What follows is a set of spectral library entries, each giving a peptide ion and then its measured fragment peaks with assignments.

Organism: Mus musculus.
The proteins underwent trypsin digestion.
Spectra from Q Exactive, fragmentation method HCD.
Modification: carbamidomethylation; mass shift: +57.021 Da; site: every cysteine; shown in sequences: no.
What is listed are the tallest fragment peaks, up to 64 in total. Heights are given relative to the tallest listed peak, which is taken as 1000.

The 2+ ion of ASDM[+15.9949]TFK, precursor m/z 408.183
-----
{60.045, 358} S immonium
{70.065, 248}
{72.081, 130}
{74.060, 54} T immonium
{83.060, 401}
{84.044, 168}
{84.081, 743} K-NH3 immonium
{86.060, 144}
{86.096, 287}
{87.055, 67}
{102.055, 131}
{110.071, 69}
{112.087, 70}
{113.071, 331}
{120.080, 95} F immonium
{129.102, 606} y1-H2O
{130.086, 278} y1-NH3
{131.081, 1000} a2
{136.075, 53}
{141.065, 53} b2-H2O
{147.112, 485} y1
{157.060, 57}
{159.076, 566} b2
{170.059, 128}
{175.118, 142}
{182.044, 55}
{203.066, 77}
{204.440, 61}
{204.450, 662}
{249.090, 55}
{256.092, 46} b3-H2O
{263.068, 115}
{276.170, 66} y2-H2O
{294.180, 414} y2
{300.117, 55}
{302.883, 101}
{307.811, 48}
{308.806, 139}
{317.794, 61}
{318.791, 140}
{331.660, 55}
{335.804, 55}
{336.801, 111}
{346.106, 86} int DM[+15.9949]T-H2O
{350.099, 61} int SDM[+15.9949]
{356.774, 66}
{360.085, 54}
{364.115, 82} int DM[+15.9949]T
{372.664, 65} y6²⁺
{377.217, 86} y3-H2O
{379.789, 62}
{387.150, 56}
{395.228, 274} y3
{433.137, 101}
{451.148, 55} int SDM[+15.9949]T
{478.265, 257} y4-CH4SO
{542.262, 244} y4
{593.291, 445} y5-CH4SO
{657.289, 371} y5
{662.312, 89}
{680.323, 457} y6-CH4SO
{690.309, 57}
{726.308, 46} y6-H2O
{744.320, 242} y6
-----
Assignment confidence: 99%

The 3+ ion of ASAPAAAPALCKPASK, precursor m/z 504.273
-----
{110.071, 382}
{112.075, 205}
{112.087, 112}
{115.086, 158}
{116.070, 71}
{120.081, 133}
{129.102, 1000} y1-H2O
{130.086, 215} y1-NH3
{131.081, 130} a2
{133.043, 82} C(cam) immonium
{136.075, 362}
{141.065, 226} b2-H2O
{141.102, 455}
{143.081, 120}
{147.112, 268} y1
{155.081, 77}
{157.096, 80}
{158.092, 86}
{159.076, 156} b2
{159.112, 257}
{167.080, 168}
{169.096, 551}
{175.118, 518}
{183.076, 80}
{187.107, 117}
{200.102, 79}
{212.102, 289} b3-H2O
{215.138, 86}
{228.169, 171}
{234.144, 181} y2
{240.133, 646} int APA
{246.155, 110}
{258.144, 145}
{275.170, 86}
{282.180, 82} int PAL
{283.176, 134}
{289.131, 110}
{302.875, 181}
{304.161, 193}
{311.170, 413} int APAA
{384.224, 72} y4-H2O
{402.234, 440} y4
{427.904, 124} y13³⁺
{428.238, 190} y13³⁺ 13C
{442.209, 77} int PALC
{451.263, 83}
{479.260, 148} int PAAAPA
{486.270, 651} y9²⁺
{521.789, 83} y10²⁺
{530.328, 91} y5
{557.306, 104} y11²⁺
{570.305, 138} int PALCK
{578.271, 78}
{592.825, 98} y12²⁺
{647.314, 84}
{687.272, 73}
{690.357, 213} y6
{716.391, 157}
{748.310, 79}
{803.440, 140} y7
{808.420, 97}
{822.391, 254}
{874.477, 118} y8
{971.532, 425} y9
-----
Assignment confidence: 99%

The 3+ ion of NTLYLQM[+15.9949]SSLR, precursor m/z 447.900
-----
{98.060, 112}
{101.071, 110} Q immonium
{102.055, 28}
{103.054, 31}
{120.081, 478}
{129.066, 65}
{129.102, 42}
{136.075, 339} Y immonium
{143.081, 91}
{147.112, 33}
{158.092, 73} y1-NH3
{167.081, 32}
{169.133, 28}
{171.076, 71}
{173.128, 33}
{175.118, 267} y1
{177.102, 40}
{187.143, 64}
{188.102, 116} a2
{197.128, 40}
{198.086, 59} b2-H2O
{201.122, 30}
{202.107, 556}
{205.096, 43}
{206.530, 35}
{206.542, 55}
{215.138, 27}
{216.097, 135} b2
{222.631, 30} y4-H2O²⁺
{225.123, 41}
{229.129, 54}
{246.155, 1000}
{249.159, 194}
{251.102, 26}
{271.176, 26} y2-NH3
{277.154, 77}
{283.176, 60}
{284.160, 38}
{288.202, 70} y2
{301.187, 41} a3
{311.171, 110} b3-H2O
{312.155, 35} b3-NH3
{329.156, 29}
{329.181, 98} b3
{360.174, 29} y6-H2O²⁺
{375.234, 119} y3
{406.242, 63}
{444.256, 34} y4-H2O
{462.266, 320} y4
{464.252, 26} a4
{474.234, 45} b4-H2O
{492.245, 52} b4
{545.303, 229} y5-CH4SO
{587.316, 29} b5-H2O
{609.301, 130} y5
{656.335, 126}
{673.361, 96} y6-CH4SO
{678.347, 26}
{720.332, 62} y6-NH3
{737.357, 36} y6
{777.419, 29}
{786.446, 74} y7-CH4SO
{850.444, 30} y7
{963.479, 99}
-----
Assignment confidence: 99%